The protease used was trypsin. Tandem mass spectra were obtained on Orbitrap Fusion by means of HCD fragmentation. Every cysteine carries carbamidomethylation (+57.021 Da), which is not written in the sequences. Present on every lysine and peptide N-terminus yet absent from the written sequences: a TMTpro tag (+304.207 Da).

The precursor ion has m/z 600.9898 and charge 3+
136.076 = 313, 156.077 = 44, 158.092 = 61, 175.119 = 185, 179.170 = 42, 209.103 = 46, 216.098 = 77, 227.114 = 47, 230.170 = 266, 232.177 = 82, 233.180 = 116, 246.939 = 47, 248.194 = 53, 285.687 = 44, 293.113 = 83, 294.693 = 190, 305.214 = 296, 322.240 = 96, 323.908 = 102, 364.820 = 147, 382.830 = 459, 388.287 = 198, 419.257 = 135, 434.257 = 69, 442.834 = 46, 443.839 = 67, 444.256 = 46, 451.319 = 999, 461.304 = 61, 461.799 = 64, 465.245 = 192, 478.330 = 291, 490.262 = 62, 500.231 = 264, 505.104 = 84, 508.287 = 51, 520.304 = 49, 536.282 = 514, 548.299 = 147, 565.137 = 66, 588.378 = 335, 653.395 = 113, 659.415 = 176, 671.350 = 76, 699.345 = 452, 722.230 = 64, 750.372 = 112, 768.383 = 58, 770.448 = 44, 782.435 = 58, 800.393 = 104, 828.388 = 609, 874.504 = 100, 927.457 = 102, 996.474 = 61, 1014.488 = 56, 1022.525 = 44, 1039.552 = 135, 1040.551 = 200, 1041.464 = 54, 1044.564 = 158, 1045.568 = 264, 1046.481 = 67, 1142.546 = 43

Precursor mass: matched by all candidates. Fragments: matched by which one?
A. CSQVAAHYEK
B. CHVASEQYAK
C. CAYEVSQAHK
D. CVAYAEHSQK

Answer: C
In terms of matched b and y ions, the counts are 2 for A, 2 for B, 12 for C and 2 for D.

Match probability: 99%
Interpreted peaks: y1 (451.32), y2 (588.38), y2 2+ (294.69), y3 (659.42), y5 (874.50), b1 (465.25), b2 (536.28), b3 (699.35), b4 (828.39), b5 (927.46), b6 (1014.49), b7 (1142.55), y4-NH3 (770.45), b6-H2O (996.47), a2 (508.29), a3 (671.35), a4 (800.39), internal-AH (209.10), internal-SQ (216.10), internal-YE (293.11), imm Y (136.08), cleaved tag (305.21)